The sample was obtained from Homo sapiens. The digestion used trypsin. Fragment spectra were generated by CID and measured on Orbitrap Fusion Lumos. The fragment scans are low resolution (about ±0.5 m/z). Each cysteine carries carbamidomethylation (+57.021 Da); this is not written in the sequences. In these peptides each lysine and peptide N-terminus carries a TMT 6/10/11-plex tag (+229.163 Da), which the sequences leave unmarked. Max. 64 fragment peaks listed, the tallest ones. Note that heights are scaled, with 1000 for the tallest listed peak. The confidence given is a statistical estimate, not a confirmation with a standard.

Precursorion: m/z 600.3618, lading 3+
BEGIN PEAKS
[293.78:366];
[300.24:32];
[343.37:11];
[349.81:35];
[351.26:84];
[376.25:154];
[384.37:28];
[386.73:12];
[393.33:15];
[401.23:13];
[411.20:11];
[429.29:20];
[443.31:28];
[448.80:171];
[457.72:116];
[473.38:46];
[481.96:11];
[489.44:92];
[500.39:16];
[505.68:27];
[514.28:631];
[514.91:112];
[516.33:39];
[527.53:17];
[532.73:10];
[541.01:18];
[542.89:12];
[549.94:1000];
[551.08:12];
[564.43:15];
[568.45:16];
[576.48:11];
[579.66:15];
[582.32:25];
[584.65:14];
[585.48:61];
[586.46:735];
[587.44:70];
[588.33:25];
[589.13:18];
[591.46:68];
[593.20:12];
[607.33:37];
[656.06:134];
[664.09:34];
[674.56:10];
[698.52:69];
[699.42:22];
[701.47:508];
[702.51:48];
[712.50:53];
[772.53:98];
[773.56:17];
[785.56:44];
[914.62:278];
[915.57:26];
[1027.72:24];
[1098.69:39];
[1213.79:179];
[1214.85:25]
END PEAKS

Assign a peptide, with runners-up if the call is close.
1. INQLSELADPLK (0.99)

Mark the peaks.
293.78: y3^2+, 343.37: b1, 351.26: y4^2+, 376.25: y1, 429.29: a2, 443.31: y6^2+, 448.80: b6-H2O^2+, 457.72: b6^2+, 489.44: y2, 514.28: b7^2+, 549.94: b8^2+, 585.48: b3, 586.46: y3, 587.44: y3 isotope, 607.33: b9^2+, 656.06: b10^2+, 698.52: b4, 699.42: b4 isotope, 701.47: y4, 702.51: y4 isotope, 712.50: b11^2+, 772.53: y5, 773.56: y5 isotope, 785.56: b5, 914.62: b6, 915.57: b6 isotope, 1027.72: b7, 1098.69: b8, 1213.79: b9

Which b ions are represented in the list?
b1, b3, b4, b5, b6, b7, b8, b9, b10 and b11.

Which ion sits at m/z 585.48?
m/z 585.48, ion b3, the first 3 residues (INQ), charge 1+.

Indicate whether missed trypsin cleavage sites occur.
No, none.

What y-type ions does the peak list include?
y1, y2, y3, y4, y5 and y6.